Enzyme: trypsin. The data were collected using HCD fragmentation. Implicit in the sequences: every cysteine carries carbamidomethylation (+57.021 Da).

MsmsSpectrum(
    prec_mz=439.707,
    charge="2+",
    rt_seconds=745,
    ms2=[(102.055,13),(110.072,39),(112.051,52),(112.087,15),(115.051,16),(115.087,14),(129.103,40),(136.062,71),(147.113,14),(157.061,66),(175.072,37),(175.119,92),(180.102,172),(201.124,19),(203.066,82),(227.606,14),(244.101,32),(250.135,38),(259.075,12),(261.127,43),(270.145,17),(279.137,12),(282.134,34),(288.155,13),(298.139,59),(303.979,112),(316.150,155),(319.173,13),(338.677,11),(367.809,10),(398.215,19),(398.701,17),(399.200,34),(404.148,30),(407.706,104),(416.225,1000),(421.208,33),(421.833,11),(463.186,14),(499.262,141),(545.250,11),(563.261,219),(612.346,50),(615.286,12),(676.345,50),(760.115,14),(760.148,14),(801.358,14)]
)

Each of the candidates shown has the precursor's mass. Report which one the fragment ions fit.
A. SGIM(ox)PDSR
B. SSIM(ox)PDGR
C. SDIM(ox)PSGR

C fits best.

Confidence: firm, 99%
Peak annotations: 416.225 is y(4)+, 563.261 is y(5)+, 316.150 is b(3)+, 499.262 is y(5)-CH4SO+, 407.706 is precursor-CH4SO++, 175.119 is y(1)+, 203.066 is b(2)+, 298.139 is b(3)-H2O+, 612.346 is y(6)-CH4SO+, 676.345 is y(6)+, 261.127 is IM(ox) internal, 250.135 is y(5)-CH4SO++, 175.072 is a(2)+, 282.134 is y(5)++, 399.200 is y(4)-NH3+, 398.215 is y(4)-H2O+, 112.087 is R-NH3 immonium, 463.186 is b(4)+, 288.155 is a(3)+, 319.173 is y(3)+, 545.250 is y(5)-H2O+, 338.677 is y(6)++